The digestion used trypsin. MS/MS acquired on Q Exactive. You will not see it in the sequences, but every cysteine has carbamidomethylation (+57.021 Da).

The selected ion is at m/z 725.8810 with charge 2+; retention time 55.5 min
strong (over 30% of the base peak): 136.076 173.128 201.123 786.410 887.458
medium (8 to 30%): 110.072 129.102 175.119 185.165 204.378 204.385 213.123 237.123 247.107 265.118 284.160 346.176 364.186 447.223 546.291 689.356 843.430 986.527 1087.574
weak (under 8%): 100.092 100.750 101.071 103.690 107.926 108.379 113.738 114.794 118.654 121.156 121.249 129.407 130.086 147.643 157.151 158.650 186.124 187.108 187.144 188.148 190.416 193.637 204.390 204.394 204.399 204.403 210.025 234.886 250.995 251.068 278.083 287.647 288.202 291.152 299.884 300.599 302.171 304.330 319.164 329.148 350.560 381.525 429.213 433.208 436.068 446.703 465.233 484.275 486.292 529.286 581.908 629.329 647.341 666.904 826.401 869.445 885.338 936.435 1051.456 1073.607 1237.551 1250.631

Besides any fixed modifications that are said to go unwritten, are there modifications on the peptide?
No, nothing to report.

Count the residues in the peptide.
Length: 13 residues.

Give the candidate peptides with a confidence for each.
SLYTVTPGSEQIR
Estimated probability: 0.99

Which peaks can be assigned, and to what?
101.07,imm. Q
136.08,imm. Y
173.13,a2
175.12,y1
201.12,b2
237.12,internal-YT-28
247.11,internal-YT-18
265.12,internal-YT
284.16,internal-TVT-18
288.20,y2
302.17,internal-TVT
346.18,b3-18
364.19,b3
447.22,b4-18
465.23,b4
546.29,b5-18
647.34,b6-18
689.36,y6
786.41,y7
869.45,y8-18
887.46,y8
986.53,y9
1087.57,y10
1250.63,y11